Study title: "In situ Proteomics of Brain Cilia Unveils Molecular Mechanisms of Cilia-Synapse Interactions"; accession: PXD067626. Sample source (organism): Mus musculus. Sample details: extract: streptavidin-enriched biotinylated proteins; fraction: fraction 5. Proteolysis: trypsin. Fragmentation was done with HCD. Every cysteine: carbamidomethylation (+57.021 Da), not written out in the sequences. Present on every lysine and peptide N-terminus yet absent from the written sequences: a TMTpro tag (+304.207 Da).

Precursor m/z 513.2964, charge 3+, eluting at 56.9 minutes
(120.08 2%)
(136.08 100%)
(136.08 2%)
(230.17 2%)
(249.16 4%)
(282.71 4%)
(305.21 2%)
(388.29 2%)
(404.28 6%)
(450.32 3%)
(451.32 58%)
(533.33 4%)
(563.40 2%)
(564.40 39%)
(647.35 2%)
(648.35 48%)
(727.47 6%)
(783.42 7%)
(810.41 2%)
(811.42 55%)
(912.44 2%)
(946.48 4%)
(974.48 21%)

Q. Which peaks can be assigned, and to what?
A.
451.32	y1 +K
564.40	y2 +L
282.71	y2^2
727.47	y3 +Y
404.28	b1 +V
533.33	b2 +E
648.35	b3 +D
811.42	b4 +Y
974.48	b5 +Y
783.42	a4
946.48	a5
136.08	Imm-Y
305.21	tag ion

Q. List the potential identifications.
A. VEDYYLK, probability 99%

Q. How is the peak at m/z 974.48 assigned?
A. The peak at m/z 974.48 is assigned to b5, which represents the first 5 residues (VEDYY), charge 1+.